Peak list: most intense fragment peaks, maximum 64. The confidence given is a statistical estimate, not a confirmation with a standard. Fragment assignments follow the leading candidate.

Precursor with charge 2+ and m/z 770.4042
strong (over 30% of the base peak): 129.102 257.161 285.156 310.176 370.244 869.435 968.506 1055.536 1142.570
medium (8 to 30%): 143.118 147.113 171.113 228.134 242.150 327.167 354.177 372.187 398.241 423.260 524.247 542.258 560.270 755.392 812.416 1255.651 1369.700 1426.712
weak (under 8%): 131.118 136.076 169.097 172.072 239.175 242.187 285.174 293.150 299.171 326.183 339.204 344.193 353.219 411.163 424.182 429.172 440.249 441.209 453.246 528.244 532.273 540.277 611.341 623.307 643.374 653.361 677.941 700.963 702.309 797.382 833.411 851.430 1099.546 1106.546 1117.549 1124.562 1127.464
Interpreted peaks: no assignments
Call: unknown
Measured neutral mass: 1538.794 Da

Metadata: Organism of origin: Homo sapiens. Conditions of this sample: strain: HEK293T; material: cell lysate pulldown; extract: neutravidin affinity pulldown. The proteins underwent trypsin digestion. Recorded on Orbitrap Exploris 480. The software merged each recognised isotope cluster into one peak at charge 1.